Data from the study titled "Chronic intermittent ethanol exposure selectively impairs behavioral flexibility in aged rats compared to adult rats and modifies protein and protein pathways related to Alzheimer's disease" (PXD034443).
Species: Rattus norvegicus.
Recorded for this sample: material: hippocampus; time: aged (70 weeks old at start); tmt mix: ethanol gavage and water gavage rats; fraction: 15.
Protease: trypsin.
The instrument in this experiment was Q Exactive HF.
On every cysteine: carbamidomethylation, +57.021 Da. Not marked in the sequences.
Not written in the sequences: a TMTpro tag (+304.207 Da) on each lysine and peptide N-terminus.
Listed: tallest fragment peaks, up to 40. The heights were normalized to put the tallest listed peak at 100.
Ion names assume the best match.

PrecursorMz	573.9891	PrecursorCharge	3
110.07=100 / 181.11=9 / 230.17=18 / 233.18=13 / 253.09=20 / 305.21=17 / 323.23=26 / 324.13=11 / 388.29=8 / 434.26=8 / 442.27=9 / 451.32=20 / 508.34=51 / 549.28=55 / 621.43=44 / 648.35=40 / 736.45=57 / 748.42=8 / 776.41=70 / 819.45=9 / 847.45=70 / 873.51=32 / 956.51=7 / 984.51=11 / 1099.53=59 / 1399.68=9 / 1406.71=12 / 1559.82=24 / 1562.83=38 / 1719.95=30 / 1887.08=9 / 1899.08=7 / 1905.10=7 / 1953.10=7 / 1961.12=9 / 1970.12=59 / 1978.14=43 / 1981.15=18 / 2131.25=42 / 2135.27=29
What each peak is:
451.32: y1 +K
508.34: y2 +G
621.43: y3 +L
736.45: y4 +D
873.51: y5 +H
434.26: b1 +E
549.28: b2 +D
648.35: b3 +V
776.41: b4 +Q
847.45: b5 +A
984.51: b6 +H
1099.53: b7 +D
748.42: a4
819.45: a5
956.51: a6
1719.95: precursor
253.09: int(HD)
324.13: int(AHD)
110.07: immonium H
305.21: intact tag
Candidate peptides:
1. EDVQAHDLGK - 99%
Mods: only the fixed ones
Mass error: +0.4 ppm
Bond coverage: 9 of 9
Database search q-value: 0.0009
Precursor neutral mass: 1718.945 Da
Termini: one end was not made by the enzyme
Stretches of unproven order: none